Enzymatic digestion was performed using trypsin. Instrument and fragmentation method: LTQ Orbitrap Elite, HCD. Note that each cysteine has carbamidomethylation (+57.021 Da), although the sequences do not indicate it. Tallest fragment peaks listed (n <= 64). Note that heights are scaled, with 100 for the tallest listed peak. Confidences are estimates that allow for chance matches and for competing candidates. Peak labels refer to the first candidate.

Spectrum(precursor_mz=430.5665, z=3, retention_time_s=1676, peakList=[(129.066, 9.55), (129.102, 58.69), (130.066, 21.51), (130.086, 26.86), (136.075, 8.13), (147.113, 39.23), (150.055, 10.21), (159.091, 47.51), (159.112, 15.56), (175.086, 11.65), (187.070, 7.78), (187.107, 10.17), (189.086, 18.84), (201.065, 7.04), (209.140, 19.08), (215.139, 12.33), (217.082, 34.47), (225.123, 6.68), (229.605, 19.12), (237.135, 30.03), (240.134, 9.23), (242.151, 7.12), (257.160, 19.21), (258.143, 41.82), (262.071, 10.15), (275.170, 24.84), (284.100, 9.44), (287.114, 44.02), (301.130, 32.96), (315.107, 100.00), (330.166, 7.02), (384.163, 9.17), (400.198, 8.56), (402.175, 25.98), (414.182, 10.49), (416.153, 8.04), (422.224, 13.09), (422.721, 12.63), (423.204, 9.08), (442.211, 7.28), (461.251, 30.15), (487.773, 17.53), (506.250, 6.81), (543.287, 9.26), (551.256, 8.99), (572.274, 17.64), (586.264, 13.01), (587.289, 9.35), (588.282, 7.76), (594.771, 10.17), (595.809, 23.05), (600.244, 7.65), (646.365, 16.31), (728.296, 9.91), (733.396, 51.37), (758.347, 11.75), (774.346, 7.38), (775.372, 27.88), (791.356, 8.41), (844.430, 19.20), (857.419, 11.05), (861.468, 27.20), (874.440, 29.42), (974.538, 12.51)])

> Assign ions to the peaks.
ion	m/z
y1-H2O	129.102
y1-NH3	130.086
y1	147.113
immonium W	159.091
a2	159.112
b2	187.107
y3-H2O	257.160
y3-NH3	258.143
y3	275.170
internal SEL	330.166
y8-H2O(2+)	422.224
y8-NH3(2+)	422.721
y4	461.251
y9(2+)	487.773
y10-H2O(2+)	543.287
y11(2+)	595.809
y6	646.365
y7	733.396
y8-NH3	844.430
y9	974.538

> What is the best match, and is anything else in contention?
VSELQSGKWGAK
Confidence: firm
Other possibilities: none

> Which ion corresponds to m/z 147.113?
The peak at m/z 147.113 is assigned to y1, which represents the last residue (K), charge 1+.

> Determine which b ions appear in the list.
b2.

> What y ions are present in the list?
y1, y3, y4, y6, y7, y9 and y11.